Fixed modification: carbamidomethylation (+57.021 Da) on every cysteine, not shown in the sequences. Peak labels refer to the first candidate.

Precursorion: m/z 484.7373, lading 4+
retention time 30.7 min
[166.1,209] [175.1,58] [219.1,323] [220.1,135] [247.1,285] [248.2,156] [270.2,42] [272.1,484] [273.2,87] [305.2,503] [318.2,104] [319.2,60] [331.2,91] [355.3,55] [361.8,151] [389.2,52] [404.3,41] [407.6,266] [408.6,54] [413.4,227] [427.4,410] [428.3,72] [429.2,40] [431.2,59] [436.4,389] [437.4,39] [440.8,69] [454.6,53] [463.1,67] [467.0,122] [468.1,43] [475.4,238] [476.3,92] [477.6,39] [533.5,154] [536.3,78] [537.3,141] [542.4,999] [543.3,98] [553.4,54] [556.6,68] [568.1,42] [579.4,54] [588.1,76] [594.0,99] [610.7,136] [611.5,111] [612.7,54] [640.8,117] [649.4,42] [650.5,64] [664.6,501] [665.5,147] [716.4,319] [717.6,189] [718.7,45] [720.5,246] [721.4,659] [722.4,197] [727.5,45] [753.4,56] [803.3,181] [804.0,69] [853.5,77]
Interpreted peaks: 175.1 y1+, 331.2 y2+, 166.1 y2++, 305.2 y4++, 436.4 y6++, 542.4 y8++, 610.7 y9++, 407.6 y9+++, 594.0 y13+++, 270.2 b2+, 553.4 b4+, 716.4 b5+, 427.4 b6++, 664.6 b10++, 803.3 b12++, 467.0 b7-H2O++, 533.5 b8++ or y8-H2O++, 717.6 b5+ 13C
Call: RLPWYHPDFDYDRR
How sure: secure, 99%
Mods: none | Monoisotopic mass: 1934.9176 Da | Precursor error: +1.3 ppm | Matched intensity: 46% | Bonds covered: 9 of 13 | Measured neutral mass: 1934.920 Da | Residues the ladder does not order: P3-W4, P7-D8, F9-D10, Y11-D12

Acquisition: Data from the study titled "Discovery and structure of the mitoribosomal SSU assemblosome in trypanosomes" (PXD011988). Source organism: Trypanosoma brucei brucei TREU927. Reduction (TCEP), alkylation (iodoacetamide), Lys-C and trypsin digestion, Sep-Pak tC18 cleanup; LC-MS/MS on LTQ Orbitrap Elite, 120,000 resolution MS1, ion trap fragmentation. Sample conditions: strain: TREU927; material: affinity-purified mitoribosomal small subunit assembly intermediate. Digestion of the proteins employed trypsin. Instrument used: LTQ Orbitrap Elite. The fragment scans are low resolution (about ±0.5 m/z).